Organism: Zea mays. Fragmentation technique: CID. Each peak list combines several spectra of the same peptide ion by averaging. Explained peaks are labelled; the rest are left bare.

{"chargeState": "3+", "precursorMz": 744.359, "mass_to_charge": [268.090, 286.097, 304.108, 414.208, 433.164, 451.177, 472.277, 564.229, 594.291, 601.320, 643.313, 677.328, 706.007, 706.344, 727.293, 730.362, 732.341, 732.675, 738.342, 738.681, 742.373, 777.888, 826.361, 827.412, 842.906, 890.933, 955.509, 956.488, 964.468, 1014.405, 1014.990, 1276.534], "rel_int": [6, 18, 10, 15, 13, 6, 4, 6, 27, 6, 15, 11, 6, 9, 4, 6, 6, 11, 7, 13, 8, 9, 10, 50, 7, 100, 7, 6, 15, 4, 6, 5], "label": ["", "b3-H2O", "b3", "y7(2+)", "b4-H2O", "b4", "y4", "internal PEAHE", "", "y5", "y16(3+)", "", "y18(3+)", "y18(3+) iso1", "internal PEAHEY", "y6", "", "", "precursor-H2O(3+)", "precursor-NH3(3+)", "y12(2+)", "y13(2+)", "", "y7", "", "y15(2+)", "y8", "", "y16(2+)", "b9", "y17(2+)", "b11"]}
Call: DSTFPEAHEYVKPEEIPSR
Probability: 0.99
Mods: none
Calculated mass: 2230.0542 Da
Share of listed intensity explained: 80%
Bond coverage: 12 of 18
Residues the ladder does not order: P5-E6, H8-E9, Y10-V11, I16-R19